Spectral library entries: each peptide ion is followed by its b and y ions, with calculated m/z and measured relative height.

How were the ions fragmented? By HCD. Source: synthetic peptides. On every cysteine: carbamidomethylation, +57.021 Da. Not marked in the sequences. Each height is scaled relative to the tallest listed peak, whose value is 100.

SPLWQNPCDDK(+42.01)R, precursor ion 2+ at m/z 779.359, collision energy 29
175.119 6 y1
185.092 19 b2
298.176 36 b3
345.224 25 y2
416.685 5 y6^2
460.251 11 y3
484.255 20 b4
575.278 5 y4
612.314 14 b5
630.775 6 y9^2
726.357 12 b6
735.309 2 y5
735.843 13 y11^2
832.362 100 y6
946.405 69 y7
1074.463 48 y8
1260.543 39 y9
1373.627 8 y10

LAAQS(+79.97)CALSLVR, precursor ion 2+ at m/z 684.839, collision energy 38
175.119 100 y1
185.128 59 b2
256.166 10 b3
274.187 15 y2
387.271 16 y3
474.303 72 y4
587.388 56 y5
658.425 42 y6
818.455 54 y7
985.454 8 y8

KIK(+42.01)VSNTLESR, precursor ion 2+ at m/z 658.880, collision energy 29
175.119 6 y1
242.186 20 b2
262.151 20 y2
391.194 7 y3
407.245 2 b7^2
412.292 20 b3
504.278 8 y4
511.360 15 b4
538.291 16 y9^2
594.833 15 y10^2
605.325 6 y5
719.368 12 y6
806.400 76 y7
905.469 76 y8
1055.609 6 b9
1075.574 100 y9
1188.658 37 y10